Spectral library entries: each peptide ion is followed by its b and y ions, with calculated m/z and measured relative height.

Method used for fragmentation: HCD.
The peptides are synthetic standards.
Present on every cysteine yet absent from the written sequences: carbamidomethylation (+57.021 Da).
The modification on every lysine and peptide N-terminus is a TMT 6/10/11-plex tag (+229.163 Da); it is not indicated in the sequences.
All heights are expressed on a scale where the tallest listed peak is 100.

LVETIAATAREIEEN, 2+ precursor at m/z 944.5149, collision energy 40
133.061 / 7 y1
262.103 / 2 y2
343.254 / 100 b1
442.323 / 36 b2
571.365 / 43 b3
628.382 / 13 b10(2+)
672.413 / 40 b4
692.904 / 5 b11(2+)
749.446 / 2 b12(2+)
785.497 / 25 b5
789.374 / 3 y6
813.967 / 9 b13(2+)
856.534 / 26 b6
860.411 / 4 y7
878.488 / 5 b14(2+)
927.571 / 15 b7
961.458 / 4 y8
1028.619 / 8 b8
1032.496 / 5 y9
1103.533 / 7 y10
1216.617 / 5 y11
1317.664 / 5 y12
1446.707 / 4 y13

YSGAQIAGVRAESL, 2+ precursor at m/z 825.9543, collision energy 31
132.102 / 3 y1
219.134 / 11 y2
348.177 / 2 y3
393.234 / 78 b1
419.214 / 2 y4
480.266 / 35 b2
537.287 / 15 b3
575.315 / 9 y5
608.324 / 25 b4
616.851 / 56 b10(2+)
652.370 / 11 b11(2+)
674.383 / 4 y6
716.891 / 100 b12(2+)
731.405 / 20 y7
736.383 / 54 b5
760.407 / 38 b13(2+)
802.442 / 38 y8
849.467 / 49 b6
915.526 / 18 y9
920.504 / 32 b7
977.525 / 22 b8
1043.584 / 12 y10
1076.594 / 16 b9
1114.621 / 7 y11
1171.643 / 21 y12
1258.675 / 55 y13

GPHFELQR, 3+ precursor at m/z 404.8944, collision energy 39
175.119 / 27 y1
261.155 / 24 b3(2+)
287.192 / 100 b1
303.178 / 7 y2
334.690 / 4 b4(2+)
384.244 / 42 b2
399.211 / 7 b5(2+)
415.219 / 3 y6(2+)
416.262 / 26 y3
521.303 / 26 b3
545.304 / 28 y4
692.373 / 23 y5
829.432 / 2 y6

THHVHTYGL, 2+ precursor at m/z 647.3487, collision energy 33
421.235 / 52 b5(2+)
468.277 / 37 b2
471.759 / 37 b6(2+)
553.291 / 19 b7(2+)
581.801 / 28 b8(2+)
590.293 / 43 y5
605.336 / 72 b3
704.404 / 100 b4
841.463 / 18 b5

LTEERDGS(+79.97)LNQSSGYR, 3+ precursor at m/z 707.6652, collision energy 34
175.119 / 100 y1
338.182 / 9 y2
343.254 / 28 b1
395.204 / 14 y3
406.188 / 5 y7(2+)
429.748 / 25 b5(2+)
444.302 / 20 b2
482.236 / 26 y4
487.261 / 66 b6(2+)
515.772 / 21 b7(2+)
569.268 / 44 y5
573.345 / 95 b3
697.326 / 36 y6
702.387 / 46 b4
712.835 / 6 b10(2+)
776.864 / 8 b11(2+)
811.369 / 51 y7
924.453 / 39 y8

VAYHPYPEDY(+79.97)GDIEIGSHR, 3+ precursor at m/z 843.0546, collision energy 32
175.119 / 45 y1
312.178 / 16 y2
329.239 / 19 b1
350.703 / 66 b4(2+)
399.229 / 21 b5(2+)
400.276 / 28 b2
456.231 / 70 y4
480.761 / 52 b6(2+)
529.287 / 3 b7(2+)
563.339 / 51 b3
569.315 / 48 y5
593.808 / 7 b8(2+)
613.764 / 2 y10(2+)
651.322 / 14 b9(2+)
698.358 / 43 y6
700.398 / 100 b4
772.837 / 5 b10(2+)
784.325 / 92 y13(2+)
797.451 / 4 b5
811.442 / 100 y7
858.861 / 14 b12(2+)
865.857 / 8 y14(2+)
914.383 / 20 y15(2+)
926.469 / 10 y8
960.514 / 27 b6
979.924 / 13 b14(2+)
983.490 / 30 y9
1226.520 / 7 y10
1341.547 / 6 y11
1470.590 / 4 y12
1567.642 / 31 y13

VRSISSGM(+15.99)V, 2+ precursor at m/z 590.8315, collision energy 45
118.086 / 30 y1
265.122 / 6 y2
329.239 / 100 b1
343.232 / 7 b4(2+)
386.748 / 13 b5(2+)
430.264 / 29 b6(2+)
458.774 / 68 b7(2+)
485.340 / 10 b2
532.292 / 4 b8(2+)
572.372 / 7 b3
685.456 / 4 b4
772.488 / 3 b5
859.520 / 11 b6
916.541 / 38 b7

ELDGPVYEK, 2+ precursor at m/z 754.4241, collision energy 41
359.213 / 97 b1
376.276 / 54 y1
472.297 / 26 b2
505.318 / 26 y2
587.324 / 100 b3
644.345 / 30 b4
668.382 / 34 y3
741.398 / 13 b5
767.450 / 4 y4
840.466 / 14 b6
864.503 / 9 y5
921.524 / 28 y6
1003.530 / 5 b7
1036.551 / 5 y7
1132.572 / 3 b8
1149.635 / 3 y8

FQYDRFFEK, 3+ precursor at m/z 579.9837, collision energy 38
326.697 / 4 y3(2+)
376.276 / 63 y1
377.239 / 26 b1
470.248 / 39 b5(2+)
478.282 / 100 y5(2+)
505.318 / 89 y2
535.795 / 5 y6(2+)
543.782 / 3 b6(2+)
617.316 / 13 b7(2+)
652.387 / 53 y3
668.361 / 21 b3
681.356 / 17 y8(2+)
681.838 / 22 b8(2+)
783.387 / 64 b4
799.455 / 36 y4
1362.668 / 1 b8

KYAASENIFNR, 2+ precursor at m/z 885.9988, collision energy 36
175.119 / 32 y1
289.162 / 5 y2
436.230 / 10 y3
490.302 / 6 b5(2+)
549.314 / 9 y4
554.824 / 27 b6(2+)
587.428 / 39 b1
611.845 / 100 b7(2+)
663.357 / 33 y5
668.387 / 36 b8(2+)
741.922 / 13 b9(2+)
750.491 / 18 b2
792.400 / 6 y6
798.943 / 11 b10(2+)
821.529 / 19 b3
879.432 / 14 y7
892.566 / 18 b4
950.469 / 18 y8
979.598 / 8 b5
1021.506 / 23 y9
1108.640 / 22 b6
1184.569 / 48 y10
1222.683 / 47 b7
1335.767 / 12 b8
1482.836 / 7 b9
1596.879 / 47 b10

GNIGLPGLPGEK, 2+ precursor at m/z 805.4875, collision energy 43
287.192 / 15 b1
376.276 / 28 y1
401.235 / 56 b2
505.318 / 7 y2
514.319 / 26 b3
562.340 / 7 y3
571.340 / 97 b4
659.393 / 100 y4
684.424 / 42 b5
772.477 / 7 y5
781.477 / 3 b6
829.498 / 5 y6
838.498 / 18 b7
926.551 / 36 y7
951.582 / 9 b8
1039.635 / 2 y8
1096.656 / 2 y9